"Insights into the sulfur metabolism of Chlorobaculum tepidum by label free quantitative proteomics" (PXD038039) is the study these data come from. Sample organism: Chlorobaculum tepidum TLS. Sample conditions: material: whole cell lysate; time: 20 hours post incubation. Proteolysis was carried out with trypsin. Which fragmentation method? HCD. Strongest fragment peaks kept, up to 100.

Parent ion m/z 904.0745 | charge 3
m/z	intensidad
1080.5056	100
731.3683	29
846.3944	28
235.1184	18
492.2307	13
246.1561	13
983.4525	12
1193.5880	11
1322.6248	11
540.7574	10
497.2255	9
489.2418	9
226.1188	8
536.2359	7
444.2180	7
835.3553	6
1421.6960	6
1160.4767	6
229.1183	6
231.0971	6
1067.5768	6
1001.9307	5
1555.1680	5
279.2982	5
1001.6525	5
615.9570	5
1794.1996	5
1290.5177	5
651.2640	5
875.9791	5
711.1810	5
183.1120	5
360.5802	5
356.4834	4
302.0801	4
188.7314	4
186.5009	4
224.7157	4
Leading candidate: YDKEDGSTYTEVEIPHDLENEAR
Posterior probability: 99%
Formula: C115H172N30O46 | Monoisotopic mass: 2709.2042 Da | Precursor error: -0.9 ppm | Explained intensity: 73% | Backbone bonds with an ion: 12 of 22 | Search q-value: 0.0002 | Residues the ladder does not order: Y1-E4, G6-T10, L18-E19, N20-E21, A22-R23
Annotated peaks:
y2	246.1561
y4	489.2418
y6	731.3683
y7	846.3944
y8	983.4525
y8++	492.2307
y9	1080.5056
y9++	540.7574
y10	1193.5880
y11	1322.6248
y12	1421.6960
b4	536.2359
b5	651.2640
b10	1160.4767
internal-EV	229.1183
internal-TE	231.0971
internal-PH	235.1184